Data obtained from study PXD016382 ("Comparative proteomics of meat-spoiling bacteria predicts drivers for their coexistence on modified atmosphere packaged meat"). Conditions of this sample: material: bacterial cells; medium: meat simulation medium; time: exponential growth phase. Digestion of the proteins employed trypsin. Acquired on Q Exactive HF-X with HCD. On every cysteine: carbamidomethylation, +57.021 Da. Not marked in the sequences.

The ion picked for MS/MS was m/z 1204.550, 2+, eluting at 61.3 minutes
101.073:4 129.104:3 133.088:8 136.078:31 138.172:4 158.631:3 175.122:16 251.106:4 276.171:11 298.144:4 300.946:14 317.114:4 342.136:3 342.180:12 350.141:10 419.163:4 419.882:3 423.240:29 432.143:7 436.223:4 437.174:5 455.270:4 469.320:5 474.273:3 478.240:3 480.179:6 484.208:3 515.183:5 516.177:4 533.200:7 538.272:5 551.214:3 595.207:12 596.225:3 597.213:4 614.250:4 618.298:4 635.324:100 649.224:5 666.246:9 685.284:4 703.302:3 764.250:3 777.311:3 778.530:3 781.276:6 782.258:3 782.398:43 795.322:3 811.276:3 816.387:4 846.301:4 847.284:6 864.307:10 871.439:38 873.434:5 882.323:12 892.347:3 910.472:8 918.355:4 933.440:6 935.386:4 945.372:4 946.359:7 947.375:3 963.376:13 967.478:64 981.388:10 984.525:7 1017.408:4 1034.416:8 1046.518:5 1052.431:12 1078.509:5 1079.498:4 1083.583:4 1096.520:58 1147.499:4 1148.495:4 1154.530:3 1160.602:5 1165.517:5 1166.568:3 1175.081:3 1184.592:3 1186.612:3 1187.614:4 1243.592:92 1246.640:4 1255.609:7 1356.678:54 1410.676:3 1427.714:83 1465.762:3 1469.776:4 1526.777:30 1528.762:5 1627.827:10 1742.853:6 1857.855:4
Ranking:
1. ADYSNDDTVALFEGQFPDFTR (0.99)
Formula: C107H150N26O38
Theoretical neutral mass: 2407.0604 Da
Explained intensity: 73%
Bond coverage: 17 of 20
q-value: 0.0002
Observed mass: 2407.085 Da
Assignments: 635.324 = y5; 1243.592 = y10; 1427.714 = y12; 967.478 = y8; 1096.520 = y9; 1356.678 = y11; 782.398 = y6; 136.078 = Y immonium; 1526.777 = y13; 423.240 = y3; 175.122 = y1; 963.376 = b9-H2O; 1052.431 = b10; 882.323 = b8; 276.171 = y2; 350.141 = b3; 1627.827 = y14; 981.388 = b9; 864.307 = b8-H2O; 666.246 = b6; 1034.416 = b10-H2O; 533.200 = b5-H2O; 432.143 = SNDD internal; 1742.853 = y15; 781.276 = b7; 480.179 = DYSN internal; 649.224 = b6-NH3; 437.174 = b4; 1078.509 = y9-H2O; 1165.517 = b11; 538.272 = y4; 317.114 = SND internal; 251.106 = YS internal; 419.163 = b4-H2O; 101.073 = Q immonium; 1148.495 = b11-NH3; 618.298 = y5-NH3; 1147.499 = b11-H2O; 1079.498 = y9-NH3; 1410.676 = y12-NH3; 551.214 = b5; 764.250 = b7-NH3